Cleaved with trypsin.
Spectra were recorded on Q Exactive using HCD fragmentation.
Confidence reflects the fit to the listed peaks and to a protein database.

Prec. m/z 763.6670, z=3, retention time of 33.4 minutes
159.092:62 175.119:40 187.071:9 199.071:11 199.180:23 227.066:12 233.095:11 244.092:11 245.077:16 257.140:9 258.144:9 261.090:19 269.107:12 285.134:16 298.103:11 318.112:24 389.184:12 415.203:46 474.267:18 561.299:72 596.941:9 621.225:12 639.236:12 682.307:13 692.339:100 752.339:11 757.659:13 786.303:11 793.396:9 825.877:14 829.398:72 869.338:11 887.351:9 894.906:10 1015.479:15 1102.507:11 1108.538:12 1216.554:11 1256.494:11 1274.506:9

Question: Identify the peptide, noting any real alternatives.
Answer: EDAGEHFTWNSWHMSGIER
Probability correct: 99%

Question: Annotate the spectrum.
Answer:
- 159.092: Imm-W
- 175.119: y1+
- 187.071: DA internal
- 227.066: b2-H2O+
- 244.092: DAG internal
- 245.077: b2+
- 257.140: HF-CO internal
- 258.144: SGI internal
- 269.107: HM internal
- 285.134: HF internal
- 298.103: b3-H2O+
- 389.184: MSGI internal
- 415.203: y7++
- 474.267: y4+
- 561.299: y5+
- 621.225: b6-H2O+
- 639.236: b6+
- 682.307: y17+++
- 692.339: y6+
- 752.339: y12++
- 757.659: p-H2O+++
- 786.303: b7+
- 825.877: y13++
- 829.398: y7+
- 869.338: b8-H2O+
- 887.351: b8+
- 1015.479: y8+
- 1102.507: y9+
- 1216.554: y10+
- 1256.494: b11-H2O+
- 1274.506: b11+